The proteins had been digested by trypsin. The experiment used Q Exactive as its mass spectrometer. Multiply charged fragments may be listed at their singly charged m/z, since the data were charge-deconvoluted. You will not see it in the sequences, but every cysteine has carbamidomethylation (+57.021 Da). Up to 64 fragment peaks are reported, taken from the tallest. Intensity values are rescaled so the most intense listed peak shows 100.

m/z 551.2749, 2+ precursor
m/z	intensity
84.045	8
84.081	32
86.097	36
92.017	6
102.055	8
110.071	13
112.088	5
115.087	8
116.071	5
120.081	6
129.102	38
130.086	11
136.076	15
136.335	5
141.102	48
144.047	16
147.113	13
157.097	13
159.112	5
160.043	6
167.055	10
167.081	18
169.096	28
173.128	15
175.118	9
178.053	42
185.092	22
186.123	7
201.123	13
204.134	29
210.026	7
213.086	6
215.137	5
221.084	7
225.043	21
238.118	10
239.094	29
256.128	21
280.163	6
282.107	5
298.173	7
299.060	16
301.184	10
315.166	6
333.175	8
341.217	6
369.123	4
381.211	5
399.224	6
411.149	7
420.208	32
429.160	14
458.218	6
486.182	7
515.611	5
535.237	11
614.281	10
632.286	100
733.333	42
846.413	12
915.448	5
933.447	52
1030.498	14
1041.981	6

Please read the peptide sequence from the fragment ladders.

With a charge of 2+, the precursor at m/z 551.2749 amounts to 1100.535 Da as a neutral molecule.

Reading the y ions from the C-terminus, with water plus a proton (19.018) as the start:
y1 147.113: +128.095 = K
y2 204.134: +57.021 = G
y3 333.175: +129.041 = E
y4 420.208: +87.033 = S
y5 535.237: +115.029 = D
y6 632.286: +97.049 = P
y7 733.333: +101.047 = T
y8 846.413: +113.080 = L/I
y9 933.447: +87.034 = S
y10 1030.498: +97.051 = P
Gap between the last y ion and the whole peptide (MH+): 71.04 = A

b series, N-terminal residue first, counted from a proton (1.007):
b2 169.096: +168.089 = a mass that would fit A + P
b3 256.128: +87.032 = S

The match is the peptide APSLTPDSEGK. Its calculated mass is 1100.535 Da. Caveat: nothing in these steps tells L from I.

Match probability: 0.99
Annotated peaks:
  632.286 y6
  933.447 y9
  141.102 a2
  733.333 y7
  129.102 y1-H2O
  86.097 imm. L/I
  84.081 imm. K-NH3
  420.208 y4
  204.134 y2
  169.096 b2
  185.092 internal-PS
  256.128 b3
  167.081 internal-PS-H2O
  173.128 internal-SL-CO
  1030.498 y10
  429.160 internal-PDSE
  157.097 internal-PS-CO
  201.123 internal-SL
  147.113 y1
  846.413 y8
  535.237 y5
  130.086 y1-NH3
  238.118 b3-H2O
  614.281 y6-H2O
  84.045 imm. E-H2O
  333.175 y3
  102.055 imm. E
  486.182 internal-PDSEG
  298.173 internal-PSL
  186.123 y2-H2O
  315.166 y3-H2O
  399.224 internal-PSLT
  458.218 y9-H2O++
  213.086 internal-PD
  280.163 internal-PSL-H2O
  215.137 internal-LT